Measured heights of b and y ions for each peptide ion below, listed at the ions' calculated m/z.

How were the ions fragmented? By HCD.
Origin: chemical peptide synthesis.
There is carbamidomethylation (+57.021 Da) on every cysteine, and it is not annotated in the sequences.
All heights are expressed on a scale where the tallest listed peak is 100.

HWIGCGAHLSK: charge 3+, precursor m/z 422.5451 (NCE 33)
147.113 89 y1
234.145 51 y2
324.146 95 b2
347.229 100 y3
437.230 44 b3
460.203 38 b8^2
612.346 33 y6
782.340 53 b7
829.398 97 y8

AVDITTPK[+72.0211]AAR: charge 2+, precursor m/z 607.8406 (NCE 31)
171.113 46 b2
175.119 16 y1
246.156 6 y2
286.140 80 b3
307.685 10 y5^2
358.208 2 y6^2
465.274 1 y8^2
500.271 15 b5
517.309 1 y4
614.362 63 y5
698.372 1 b7
715.410 34 y6
816.457 100 y7
929.541 16 y8
1044.568 52 y9

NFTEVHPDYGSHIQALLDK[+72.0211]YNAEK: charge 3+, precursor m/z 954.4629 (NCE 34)
147.113 100 y1
262.119 52 b2
276.155 17 y2
347.193 25 y3
363.166 19 b3
461.235 56 y4
492.209 30 b4
591.277 21 b5
624.299 16 y5
692.799 43 b12^2
728.336 54 b6
749.341 15 b13^2
807.928 16 y13^2
813.371 36 b14^2
824.415 36 y6
848.889 30 b15^2
939.442 34 y7
940.416 17 b8
961.486 13 y16^2
961.973 17 b17^2
1019.487 16 b18^2
1052.526 43 y8
1067.526 64 y18^2
1119.545 12 b19^2
1165.610 40 y9
1236.647 49 y10
1247.533 28 b11
1293.617 10 b22^2
1364.706 32 y11
1477.790 25 y12

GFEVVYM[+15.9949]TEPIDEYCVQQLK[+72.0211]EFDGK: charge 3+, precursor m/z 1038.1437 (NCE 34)
147.113 23 y1
204.134 86 y2
205.097 79 b2
319.161 66 y3
334.140 100 b3
433.208 62 b4
466.230 73 y4
532.277 29 b5
595.272 82 y5
695.340 14 b6
795.388 89 y6
842.375 12 b7
908.472 63 y7
943.423 13 b8
1036.531 42 y8
1072.466 18 b9
1164.589 38 y9
1263.658 29 y10

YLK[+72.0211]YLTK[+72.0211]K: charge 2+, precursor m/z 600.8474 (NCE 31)
147.113 23 y1
277.155 32 b2
347.229 43 y2
377.213 2 b5^2
448.277 49 y3
462.774 22 y6^2
477.271 66 b3
519.316 13 y7^2
561.361 55 y4
640.334 5 b4
724.424 100 y5
854.466 1 b6
924.540 100 y6
1037.624 19 y7
1054.582 1 b7

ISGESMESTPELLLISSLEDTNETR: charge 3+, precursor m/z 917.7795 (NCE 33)
175.119 13 y1
201.123 12 b2
258.145 5 b3
276.167 19 y2
387.187 3 b4
405.209 5 y3
519.252 10 y4
605.260 5 b6
620.300 35 y5
734.303 9 b7
735.327 39 y6
864.369 75 y7
922.382 13 b9
977.453 33 y8
1064.485 52 y9
1148.478 36 b11
1151.517 100 y10
1247.597 4 y22^2
1261.562 31 b12
1264.602 41 y11
1374.646 20 b13
1377.686 14 y12
1487.730 5 b14
1490.770 4 y13

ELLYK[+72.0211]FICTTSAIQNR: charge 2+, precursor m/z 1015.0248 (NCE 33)
175.119 30 y1
243.134 100 b2
289.162 16 y2
356.218 56 b3
417.220 46 y3
519.281 14 b4
530.305 30 y4
601.342 25 y5
688.374 39 y6
719.397 10 b5
789.421 46 y7
866.466 13 b6
890.469 61 y8